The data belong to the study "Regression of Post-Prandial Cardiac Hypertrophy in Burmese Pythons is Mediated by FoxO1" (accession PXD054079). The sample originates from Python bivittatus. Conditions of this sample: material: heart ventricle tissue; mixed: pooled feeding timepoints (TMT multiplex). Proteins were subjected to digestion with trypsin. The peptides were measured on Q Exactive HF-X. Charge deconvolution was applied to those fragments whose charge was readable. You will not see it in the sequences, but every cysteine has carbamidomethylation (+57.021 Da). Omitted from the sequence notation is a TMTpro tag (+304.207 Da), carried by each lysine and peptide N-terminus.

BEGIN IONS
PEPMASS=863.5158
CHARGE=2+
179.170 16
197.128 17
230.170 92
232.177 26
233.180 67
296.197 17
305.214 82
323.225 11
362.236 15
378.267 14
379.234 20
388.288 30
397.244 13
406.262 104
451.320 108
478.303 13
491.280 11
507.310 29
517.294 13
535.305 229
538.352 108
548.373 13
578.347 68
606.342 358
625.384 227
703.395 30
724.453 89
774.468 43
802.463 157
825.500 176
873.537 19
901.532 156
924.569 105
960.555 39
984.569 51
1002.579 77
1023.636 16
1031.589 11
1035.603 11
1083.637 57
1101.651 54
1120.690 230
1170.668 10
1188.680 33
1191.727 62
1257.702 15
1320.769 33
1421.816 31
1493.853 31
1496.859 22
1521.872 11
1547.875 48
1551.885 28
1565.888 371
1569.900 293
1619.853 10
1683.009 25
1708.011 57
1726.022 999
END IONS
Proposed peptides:
* TEAPVVTVSSK (0.99)
Elemental formula: C64[13C]14H134N14[15N]4O24 | Monoisotopic mass: 1725.0169 Da | Mass error: +0.1 ppm | Explained intensity: 74% | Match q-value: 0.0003 | Precursor neutral mass: 1725.017 Da | Residues the ladder does not order: none
Peak annotations: {"197.128": "internal PV", "296.197": "internal PVV", "305.214": "intact tag", "378.267": "a1", "397.244": "internal PVVT", "406.262": "b1", "451.320": "y1", "507.310": "a2", "517.294": "b2-H2O", "535.305": "b2", "538.352": "y2", "578.347": "a3", "606.342": "b3", "625.384": "y3", "703.395": "b4", "724.453": "y4", "774.468": "a5", "802.463": "b5", "825.500": "y5", "873.537": "a6", "901.532": "b6", "924.569": "y6", "984.569": "b7-H2O", "1002.579": "b7", "1023.636": "y7", "1083.637": "b8-H2O", "1101.651": "b8", "1120.690": "y8", "1170.668": "b9-H2O", "1188.680": "b9", "1191.727": "y9", "1257.702": "b10-H2O", "1320.769": "y10", "1726.022": "precursor"}